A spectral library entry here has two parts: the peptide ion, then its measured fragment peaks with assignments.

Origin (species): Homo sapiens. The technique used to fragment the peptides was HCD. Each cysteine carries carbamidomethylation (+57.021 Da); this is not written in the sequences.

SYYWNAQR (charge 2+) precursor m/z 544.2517
119.0496 2
120.0813 14
129.1025 6
132.0811 1
136.0760 42 imm. Y
159.0921 5 imm. W
160.0759 3
175.1193 8 y1
178.0865 5
186.0918 3
187.0877 1
191.0821 6
215.1404 2
223.1081 100 a2
243.1347 2
249.1238 14
251.1030 28 b2
277.1184 10
286.1523 1 y2-17
299.1398 2
303.1788 5 y2
322.1552 7 int YW-28
341.1510 2
347.1931 1
350.1501 10 int YW
358.1631 3
369.1446 4
374.2156 10 y3
414.1661 8 b3
419.2043 4 y6^2
471.2344 4 y4-17
488.2586 41 y4
600.2476 2 b4
657.3149 3 y5-17
670.7980 3
674.3382 48 y5
692.2740 2
717.3043 1
820.3710 3 y6-17
837.4019 55 y6
880.3668 2
995.3939 2
Conf.: 99%

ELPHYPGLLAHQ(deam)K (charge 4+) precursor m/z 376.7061
102.0559 10 a1
110.0722 34 imm. H
120.0816 67
129.0667 10
129.1031 15 y1-18
130.0505 2
130.0870 13 y1-17
136.0764 28 imm. Y
141.0666 11
143.1186 16
147.1136 23 y1
155.0824 7
157.1341 3
162.1034 3
166.0620 15
171.1137 4
175.1200 3
181.1091 3
192.0777 3
195.1681 3
197.1295 100
199.1812 4
207.1118 4 y3^2
207.1251 11
209.1045 20
215.1402 39 a2
225.1247 8 b2-18
229.1196 3
233.1660 12
234.1250 6
235.1202 75
237.1361 7
239.1150 3
240.1355 3
242.6305 5 y4^2
243.1350 8 b2
258.1461 11 y2-18
260.1981 6
261.1603 3
262.1409 2
263.1446 4
267.1102 12
268.1672 5 int PGL
273.1360 10
276.1569 13 y2
276.6330 5
279.1353 4
285.1204 3
288.8379 5 y8^3
294.1823 6
299.1429 3
299.1728 16 y5^2
301.1311 13
318.1462 3 int YPG
319.1762 3
322.1897 11 int LAH
336.2047 3
338.1474 13 int AHQ(deam)
344.1470 4
355.7153 4 y6^2
370.1896 5
384.2263 5 y7^2
388.8790 6 y10^3
395.2077 3 y3-18
398.1845 24 int PHY
413.2164 27 y3
421.2296 7 y11^3
425.2650 5
431.2422 6
432.7527 16 y8^2
449.2160 4
451.2325 8 int LAHQ(deam)
455.2058 6 int HYPG
459.2374 12 b4-18
466.2452 4 y4-18
484.2539 55 y4
488.3094 3
489.3136 5
508.2540 8
508.3164 6
509.3187 12
514.2847 5 y9^2
524.2648 5
552.2595 37 int PHYPG
568.2910 4
579.3278 3
583.3019 9
594.3059 4
597.3388 42 y5
603.3384 6
604.3416 18
620.3538 4
622.3008 6 b5-18
637.2961 5
637.3508 12
638.3605 13
665.3441 27 int PHYPGL
710.4234 5 y6
767.4451 12 y7
864.4987 10 y8
Conf.: 99%

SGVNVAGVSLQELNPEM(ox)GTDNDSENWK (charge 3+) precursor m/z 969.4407
186.1237 8 int VN-28
199.1073 11 int PE-28
214.1181 8 int VN
227.1022 14 int PE
228.1330 9 int LN
244.1288 9 b3
258.1074 10 int QE
310.1749 9
329.1811 8 int SLQ
333.1925 13 y2
340.1605 8 b4-18
341.1450 6 b4-17
358.1721 18 b4
363.1657 9
371.1922 11 int LQE
374.1381 18 int PEM(ox)
381.1771 6
385.1569 6
409.2438 7
412.2234 10
425.2381 7
429.2465 8 a5
440.2133 18 b5-17
447.2364 15 y3
457.2399 27 b5
458.2238 14 int SLQE
468.2160 6
471.2532 6
472.1838 9
483.2566 7
485.2345 6 int QELN
490.1956 6
510.2672 7 b6-18
511.2467 9 b6-17
528.2777 14 b6
540.2780 6
553.3004 6
557.2952 8
567.2781 7
568.2703 20 b7-17
571.3048 7
576.2791 6 y4
585.2878 17
586.2997 7
639.3423 6
647.2355 5 int PEM(ox)GTD
663.3091 21 y5
665.3134 57
666.3257 14
667.3389 18 b8-17
684.3660 36 b8
685.3597 22
734.4086 44
737.8062 20 y13-64^2
753.3956 7 b9-18
760.8015 17 y13-18^2
761.2959 21
769.8062 100 y13^2
771.4041 6 b9
778.3269 12 y6
784.4200 5
826.8255 9 y14^2
862.4636 6
866.4667 6 b10-18
876.2913 8
884.4767 5 b10
892.3809 21 y7
912.4708 6
926.4669 8
949.4977 19
952.4444 6
992.4445 10
994.4626 6
1007.4012 15 y8
1012.5427 8 b11
1062.5956 10
1106.5353 6
1108.4519 8 y9
1141.5918 19 b12
1142.5752 8
1147.4675 6 y10-18
1165.4713 44 y10
1177.6160 15
1206.4194 6
1248.5093 13 y11-64
1254.6689 6 b13
1264.6420 35
1312.5079 24 y11
1335.6793 39
1368.7148 9 b14
1441.5541 5 y12
1474.6106 22 y13-64
1520.5734 11
1521.5964 10 y13-17
1535.8055 10
1536.7889 5
1538.6040 69 y13
1635.6379 5 y14-17
1652.6566 16 y14
1653.6339 11
Conf.: 99%

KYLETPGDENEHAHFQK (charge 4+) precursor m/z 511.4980
110.0726 13 imm. H
120.0822 9 imm. F
129.1035 30 y1-18
130.0877 10 y1-17
136.0771 9 imm. Y
147.1141 16 y1
155.0831 5 int PG
167.1193 7
175.1205 3
185.1301 12
199.1821 5
211.6491 68
213.1248 8
225.1106 5
225.6467 54
239.1529 9
240.1347 5
249.1617 6 int YL-28
256.1791 5
257.1623 8 y2-18
258.1476 12 y2-17
260.1765 12
270.1113 10 int PGD
274.1746 37
275.1737 11 y2
277.1573 9 int YL
292.1675 7 b2
295.1734 10
308.9746 6
322.7001 15
353.2336 20
371.2265 5
387.2431 6 b3-18
390.1542 6
399.1532 5 int PGDE
405.2546 17 b3
406.1993 6 int YLE
421.7258 9
422.2432 21 y3
450.2843 5
462.2707 11
464.2145 6
464.5447 11
470.2168 100 y12^3
471.2122 9
480.2061 7
488.2901 5
489.2849 3
494.2027 10
505.7489 10 y8^2
506.3061 10
507.0022 3
516.2872 15 b4-18
517.2783 8
534.2971 50 b4
543.2762 3
553.7395 5
559.3038 19 y4
561.2734 18
561.7634 8
567.7369 5
570.2700 14 y9^2
577.3005 12
583.2408 7
591.3202 7
593.2759 3
599.3237 5
600.3164 5
607.3500 10 a5
617.3355 27 b5-18
619.2676 6 y10-17^2
627.7848 25 y10^2
630.3470 17 y5
631.7666 16
635.3461 31 b5
640.7755 8
642.2394 5 int PGDENE
647.2918 5 y11-18^2
647.7861 14 y11-17^2
648.3419 14
656.2951 83 y11^2
694.8952 3
695.8179 8 y12-18^2
696.3146 13 y12-17^2
704.8219 94 y12^2
727.3845 6
745.3900 75
753.2917 6
767.4050 17 y6
779.3081 8
794.4017 10
842.4413 19
850.3422 9
890.3497 7
896.4482 5 y7
987.4033 8
1010.4843 6 y8
1037.4209 6
1134.4796 5
1165.4720 5
Conf.: 99%